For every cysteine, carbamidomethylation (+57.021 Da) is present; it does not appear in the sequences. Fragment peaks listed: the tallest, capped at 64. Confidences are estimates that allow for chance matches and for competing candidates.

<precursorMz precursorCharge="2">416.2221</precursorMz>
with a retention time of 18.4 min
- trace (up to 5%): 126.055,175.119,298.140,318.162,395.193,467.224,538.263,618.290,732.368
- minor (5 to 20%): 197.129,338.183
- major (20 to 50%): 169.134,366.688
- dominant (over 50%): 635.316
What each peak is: 175.119 = y1; 338.183 = y2; 467.224 = y3; 538.263 = y4; 635.316 = y5; 318.162 = y5++; 732.368 = y6; 366.688 = y6++; 197.129 = b2; 618.290 = y5-NH3; 169.134 = a2; 298.140 = int. PAE; 395.193 = int. PPAE
Candidates:
* VPPAEYR (prob. 99%)
Modified residues: none; Precursor error: +1.2 ppm; Share of listed intensity explained: 99%; From protein: Oxysterol-binding protein-related protein 5 (OSBPL5, Q9H0X9); Residues: 71-77; Species: Homo sapiens; Order not shown by the fragments: none

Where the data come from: The sample material stems from Homo sapiens. Peptides were produced with trypsin as the protease. Fragmentation = HCD.